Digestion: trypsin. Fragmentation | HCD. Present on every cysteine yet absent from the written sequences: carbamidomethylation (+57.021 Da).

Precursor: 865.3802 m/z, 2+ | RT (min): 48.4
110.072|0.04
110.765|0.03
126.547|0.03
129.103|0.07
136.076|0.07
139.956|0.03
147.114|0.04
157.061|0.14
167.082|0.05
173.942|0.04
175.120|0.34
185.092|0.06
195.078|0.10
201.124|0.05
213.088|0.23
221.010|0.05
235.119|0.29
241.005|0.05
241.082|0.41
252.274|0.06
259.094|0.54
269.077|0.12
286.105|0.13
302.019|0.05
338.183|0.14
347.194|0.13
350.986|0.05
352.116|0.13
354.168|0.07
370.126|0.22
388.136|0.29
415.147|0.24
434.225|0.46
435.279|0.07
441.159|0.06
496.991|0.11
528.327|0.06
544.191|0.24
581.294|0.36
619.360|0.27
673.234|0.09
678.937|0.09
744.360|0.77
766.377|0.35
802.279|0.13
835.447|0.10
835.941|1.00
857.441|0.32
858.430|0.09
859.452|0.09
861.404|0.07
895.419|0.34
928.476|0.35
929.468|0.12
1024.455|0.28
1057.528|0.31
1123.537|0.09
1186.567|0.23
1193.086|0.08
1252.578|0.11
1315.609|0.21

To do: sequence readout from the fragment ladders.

For the precursor at m/z 865.3802 in charge state 2+, the neutral mass is 1728.746 Da.

y series, reading in from the C-terminus, initial value water plus a proton (19.018):
y1 147.114: +128.096 = K
y3 347.194: +200.080 = tentatively A + E, order unknown
y4 434.225: +87.031 = S
y5 581.294: +147.069 = F
y6 744.360: +163.066 = Y
y7 857.441: +113.081 = L/I
y8 928.476: +71.035 = A
y9 1057.528: +129.052 = E
y10 1186.567: +129.039 = E
y11 1315.609: +129.042 = E
Delta (MH+ - last y): 414.14 = a stretch that the mass alone does not identify

b-ion series, N-terminus onward, starting at 1.007 (a proton):
b1 157.061: +156.054 = N with the terminal +42.01
b2 286.105: +129.044 = E
b3 415.147: +129.042 = E
b4 544.191: +129.044 = E
b5 673.234: +129.043 = E
b6 802.279: +129.045 = E

These singly charged ions give only part of the sequence: [Acetyl]-NEEEEEALYFS[gap 200.080]K. L is written for L/I.

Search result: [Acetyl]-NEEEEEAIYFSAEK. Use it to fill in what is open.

Gap 200.080 -> AE (200.080)
Whole peptide: calculated 1728.737 Da, measured 1728.746.

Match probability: 99%
Ions assigned:
129.103	y1-H2O
136.076	Imm-Y
147.114	y1
157.061	b1
269.077	b2-NH3
286.105	b2
347.194	y3
370.126	internal-EEE-H2O
388.136	internal-EEE
415.147	b3
434.225	y4
544.191	b4
581.294	y5
673.234	b5
744.360	y6
802.279	b6
857.441	y7
928.476	y8
1057.528	y9
1186.567	y10
1315.609	y11